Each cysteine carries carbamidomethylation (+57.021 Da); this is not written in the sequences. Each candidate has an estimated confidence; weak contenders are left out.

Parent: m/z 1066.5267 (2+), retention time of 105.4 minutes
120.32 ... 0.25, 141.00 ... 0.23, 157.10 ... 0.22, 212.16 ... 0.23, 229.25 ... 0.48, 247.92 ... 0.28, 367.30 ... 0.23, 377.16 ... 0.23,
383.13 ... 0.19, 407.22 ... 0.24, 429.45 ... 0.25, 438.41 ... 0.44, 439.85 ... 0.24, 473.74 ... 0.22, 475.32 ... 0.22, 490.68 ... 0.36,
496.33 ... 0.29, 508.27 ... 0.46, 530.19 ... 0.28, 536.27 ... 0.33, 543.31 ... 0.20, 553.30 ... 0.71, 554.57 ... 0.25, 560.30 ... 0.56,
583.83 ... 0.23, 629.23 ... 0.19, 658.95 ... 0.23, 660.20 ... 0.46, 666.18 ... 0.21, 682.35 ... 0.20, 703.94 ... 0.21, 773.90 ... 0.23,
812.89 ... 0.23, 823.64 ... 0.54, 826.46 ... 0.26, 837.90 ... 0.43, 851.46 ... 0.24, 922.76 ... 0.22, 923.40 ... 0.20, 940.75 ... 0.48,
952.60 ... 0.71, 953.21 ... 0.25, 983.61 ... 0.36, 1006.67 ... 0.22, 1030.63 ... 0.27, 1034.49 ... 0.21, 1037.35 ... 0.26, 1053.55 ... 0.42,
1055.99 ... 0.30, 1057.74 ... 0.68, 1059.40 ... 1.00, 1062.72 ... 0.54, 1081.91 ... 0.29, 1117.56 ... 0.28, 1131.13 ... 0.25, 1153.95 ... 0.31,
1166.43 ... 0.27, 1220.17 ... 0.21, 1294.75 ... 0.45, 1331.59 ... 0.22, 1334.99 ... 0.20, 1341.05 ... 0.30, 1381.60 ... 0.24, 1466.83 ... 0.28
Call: NNPGGLLDQAVMVSDAFLDR
Chance of being right: 0.90
Theoretical neutral mass: 2131.0368 Da
Mass error: +1.0 ppm
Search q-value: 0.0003
Organism: Methylorubrum extorquens
Observed mass: 2131.039 Da
Residues the ladder does not order: P3-G4, G5-L6, D8-V11, S14-R20
What each peak is:
m/z 553.30: b6
m/z 952.60: y18 2+
m/z 1057.74: precursor-H2O 2+
m/z 823.64: y7
m/z 229.25: b2
m/z 1053.55: y9
m/z 536.27: b6-NH3
m/z 1466.83: y13
m/z 120.32: imm. F
m/z 212.16: b2-NH3
m/z 157.10: y1-H2O
m/z 922.76: y8
m/z 383.13: b4

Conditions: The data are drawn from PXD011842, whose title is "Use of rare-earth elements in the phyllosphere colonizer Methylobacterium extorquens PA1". Taxon: Methylorubrum extorquens PA1. The proteins had been digested by trypsin. MS/MS on Orbitrap Fusion, fragmentation by HCD. The fragment scans are low resolution (about ±0.5 m/z).